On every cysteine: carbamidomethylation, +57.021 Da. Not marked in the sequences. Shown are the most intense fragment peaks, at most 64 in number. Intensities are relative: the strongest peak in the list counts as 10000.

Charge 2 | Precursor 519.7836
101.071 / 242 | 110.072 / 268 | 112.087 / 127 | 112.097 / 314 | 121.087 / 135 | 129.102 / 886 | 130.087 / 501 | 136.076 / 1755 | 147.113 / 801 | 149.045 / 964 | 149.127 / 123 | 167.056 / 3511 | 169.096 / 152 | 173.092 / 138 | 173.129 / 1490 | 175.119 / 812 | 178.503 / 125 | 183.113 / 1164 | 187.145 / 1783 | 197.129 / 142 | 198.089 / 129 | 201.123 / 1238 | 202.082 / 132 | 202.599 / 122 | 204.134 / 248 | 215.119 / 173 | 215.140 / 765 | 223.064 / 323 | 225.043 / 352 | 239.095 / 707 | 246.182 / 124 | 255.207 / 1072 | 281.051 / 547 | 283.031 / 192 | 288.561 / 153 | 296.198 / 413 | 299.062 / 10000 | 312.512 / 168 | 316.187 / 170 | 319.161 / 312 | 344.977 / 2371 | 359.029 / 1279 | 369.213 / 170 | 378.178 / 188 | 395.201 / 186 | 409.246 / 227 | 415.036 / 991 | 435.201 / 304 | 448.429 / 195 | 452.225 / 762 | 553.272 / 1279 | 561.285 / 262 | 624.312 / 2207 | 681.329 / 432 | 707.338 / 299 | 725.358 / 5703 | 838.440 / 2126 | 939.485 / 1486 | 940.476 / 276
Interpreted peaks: 112.087 imm R-NH3, 136.076 imm Y, 173.092 internal TA, 173.129 a2, 175.119 y1, 183.113 b2-H2O, 187.145 internal TI-CO, 197.129 internal TI-H2O, 201.123 b2, 215.140 internal TI, 296.198 b3-H2O, 316.187 internal TIT, 378.178 y3-NH3, 395.201 y3, 435.201 y4-NH3, 452.225 y4, 553.272 y5, 624.312 y6, 725.358 y7, 838.440 y8, 939.485 y9
Putative peptide: VTITATGYGR, near certain
Modifications: none; Share of listed intensity explained: 45%; Backbone bonds with an ion: 8 of 9; Neutral mass: 1037.553 Da

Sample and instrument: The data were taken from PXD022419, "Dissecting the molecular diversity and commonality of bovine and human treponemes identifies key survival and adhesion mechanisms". Sample conditions: organism: Treponema pedis; material: cell pellet. Protein cleavage by trypsin. Instrument for these spectra: Q Exactive.